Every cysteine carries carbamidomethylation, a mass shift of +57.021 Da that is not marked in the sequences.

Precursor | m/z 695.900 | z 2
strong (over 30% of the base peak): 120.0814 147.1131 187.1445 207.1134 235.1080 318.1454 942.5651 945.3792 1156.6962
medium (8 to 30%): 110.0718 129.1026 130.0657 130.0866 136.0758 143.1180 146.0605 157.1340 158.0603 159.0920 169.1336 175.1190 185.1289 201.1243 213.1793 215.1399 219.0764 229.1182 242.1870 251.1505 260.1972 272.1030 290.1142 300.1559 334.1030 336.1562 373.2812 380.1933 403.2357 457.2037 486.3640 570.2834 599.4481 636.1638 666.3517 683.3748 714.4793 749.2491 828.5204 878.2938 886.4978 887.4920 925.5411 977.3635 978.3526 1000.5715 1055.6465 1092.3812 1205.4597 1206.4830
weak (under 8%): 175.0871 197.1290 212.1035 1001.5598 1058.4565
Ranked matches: {"SFTINNDILLIK": 0.99}
Modifications: none | Matched intensity: 58% | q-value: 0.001 | Neutral mass: 1389.785 Da | Order not fixed by the main ion series: S1-F2
Peak identities: 147.11 y1+ +K, 260.20 y2+ +I, 373.28 y3+ +L, 486.36 y4+ +L, 599.45 y5+ +I, 714.48 y6+ +D, 828.52 y7+ +N, 942.57 y8+ +N, 1055.65 y9+ +I, 1156.70 y10+ +T, 235.11 b2+ +SF, 336.16 b3+ +T, 129.10 y1-H2O+, 130.09 y1-NH3+, 242.19 y2-H2O+, 925.54 y8-NH3+, 318.15 b3-H2O+, 207.11 a2+, 187.14 internal TI-CO, 197.13 internal TI-H2O, 201.12 internal DI-CO, 215.14 internal TI, 229.12 internal DI, 457.20 internal INND, 120.08 Imm-F

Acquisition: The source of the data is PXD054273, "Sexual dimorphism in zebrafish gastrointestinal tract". The sample was obtained from Danio rerio. Experimental condition: material: gastrointestinal tract. The peptides come from proteins digested with trypsin. Spectra were acquired by HCD fragmentation; the instrument was Q Exactive HF.